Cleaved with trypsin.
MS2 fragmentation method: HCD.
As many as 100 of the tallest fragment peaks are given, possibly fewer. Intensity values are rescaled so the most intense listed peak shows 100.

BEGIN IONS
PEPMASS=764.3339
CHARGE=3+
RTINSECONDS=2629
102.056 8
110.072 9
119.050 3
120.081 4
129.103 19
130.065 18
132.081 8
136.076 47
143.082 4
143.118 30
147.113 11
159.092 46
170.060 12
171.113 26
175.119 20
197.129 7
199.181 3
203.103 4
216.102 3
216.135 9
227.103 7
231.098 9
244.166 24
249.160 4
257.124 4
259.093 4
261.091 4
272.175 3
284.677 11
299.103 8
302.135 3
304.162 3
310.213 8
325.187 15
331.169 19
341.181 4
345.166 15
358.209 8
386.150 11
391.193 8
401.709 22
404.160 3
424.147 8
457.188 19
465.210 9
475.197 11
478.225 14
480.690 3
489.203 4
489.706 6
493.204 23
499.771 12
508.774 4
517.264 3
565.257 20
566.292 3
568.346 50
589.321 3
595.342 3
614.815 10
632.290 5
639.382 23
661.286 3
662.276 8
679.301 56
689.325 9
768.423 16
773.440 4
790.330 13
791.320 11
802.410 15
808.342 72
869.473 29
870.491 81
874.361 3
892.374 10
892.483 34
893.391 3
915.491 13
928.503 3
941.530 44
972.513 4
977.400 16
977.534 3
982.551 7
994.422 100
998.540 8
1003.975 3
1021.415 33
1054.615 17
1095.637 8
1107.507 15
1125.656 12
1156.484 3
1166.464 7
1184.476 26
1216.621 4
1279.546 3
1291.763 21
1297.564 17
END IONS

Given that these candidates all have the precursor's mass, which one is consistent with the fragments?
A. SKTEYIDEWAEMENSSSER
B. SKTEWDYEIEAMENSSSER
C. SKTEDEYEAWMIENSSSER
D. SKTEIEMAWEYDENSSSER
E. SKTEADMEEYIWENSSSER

SKTEADMEEYIWENSSSER, labeled E. Count of matched b and y ions: 10 for A, 10 for B, 10 for C, 10 for D and 17 for E.

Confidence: 0.99
Peak assignments: 102.056 -> imm. E, 136.076 -> imm. Y, 159.092 -> b3 2+, 175.119 -> y1, 216.135 -> b2, 302.135 -> internal-TEA, 304.162 -> y2, 391.193 -> y3, 478.225 -> y4, 489.203 -> y8-NH3 2+, 517.264 -> b5, 565.257 -> y5, 632.290 -> b6, 661.286 -> y6-H2O, 662.276 -> y6-NH3, 679.301 -> y6, 790.330 -> y7-H2O, 791.320 -> y7-NH3, 808.342 -> y7, 874.361 -> b8-H2O, 892.374 -> b8, 977.400 -> y8-NH3, 994.422 -> y8, 1021.415 -> b9, 1107.507 -> y9, 1156.484 -> a10, 1166.464 -> b10-H2O, 1184.476 -> b10, 1279.546 -> b11-H2O, 1297.564 -> b11